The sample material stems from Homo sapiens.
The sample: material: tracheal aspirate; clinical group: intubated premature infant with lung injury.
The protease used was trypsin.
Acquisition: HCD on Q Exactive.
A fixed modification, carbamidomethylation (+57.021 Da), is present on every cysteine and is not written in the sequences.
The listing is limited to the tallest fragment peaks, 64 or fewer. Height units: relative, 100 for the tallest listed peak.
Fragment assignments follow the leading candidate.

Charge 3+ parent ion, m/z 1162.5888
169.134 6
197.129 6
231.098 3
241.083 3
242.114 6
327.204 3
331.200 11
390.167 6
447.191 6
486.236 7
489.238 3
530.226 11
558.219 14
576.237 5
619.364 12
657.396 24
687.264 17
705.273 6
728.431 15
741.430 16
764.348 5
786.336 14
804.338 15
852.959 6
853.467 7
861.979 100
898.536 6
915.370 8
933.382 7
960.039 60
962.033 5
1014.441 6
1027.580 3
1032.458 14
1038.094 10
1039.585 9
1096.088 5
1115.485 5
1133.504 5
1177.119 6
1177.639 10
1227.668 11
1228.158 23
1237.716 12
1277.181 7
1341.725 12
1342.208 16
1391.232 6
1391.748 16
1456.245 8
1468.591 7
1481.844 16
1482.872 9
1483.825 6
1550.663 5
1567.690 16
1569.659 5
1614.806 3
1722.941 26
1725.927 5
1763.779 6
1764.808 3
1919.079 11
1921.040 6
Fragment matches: 331.200 [y3], 657.396 [y6], 728.431 [y7], 898.536 [y9], 1027.580 [y10], 1237.716 [y12], 619.364 [y12^2], 1481.844 [y14], 741.430 [y14^2], 1722.941 [y17], 861.979 [y17^2], 1919.079 [y19], 960.039 [y19^2], 1038.094 [y21^2], 1177.119 [y23^2], 1227.668 [y24^2], 1277.181 [y25^2], 1341.725 [y26^2], 1391.232 [y27^2], 576.237 [b5], 705.273 [b6], 804.338 [b7], 933.382 [b8], 1032.458 [b9], 1133.504 [b10], 1468.591 [b13], 1567.690 [b14], 1763.779 [b16], 852.959 [y17-H2O^2], 853.467 [y17-NH3^2], 241.083 [b2-H2O], 558.219 [b5-H2O], 687.264 [b6-H2O], 786.336 [b7-H2O], 915.370 [b8-H2O], 1014.441 [b9-H2O], 1115.485 [b10-H2O], 231.098 [a2], 169.134 [int. VP-CO], 197.129 [int. VP], 242.114 [int. PGS], 327.204 [int. PTK], 390.167 [int. PYE], 447.191 [int. EGPY], 486.236 [int. PGSPF], 489.238 [int. PYEV]
Peptide: EEGPYEVEVTYDGVPVPGSPFPLEAVAPTKPSK - 0.99
Mods: none
Elemental formula: C160H241N35O52
Precursor mass error: +4.5 ppm
Matched intensity: 79%
Bonds covered: 17 of 32
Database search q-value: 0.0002
Order taken from the database: E1-Y5, Y11-D12, P15-V16, P17-S19, P20-F21, P22-L23, A25-V26, P28-K30, P31-K33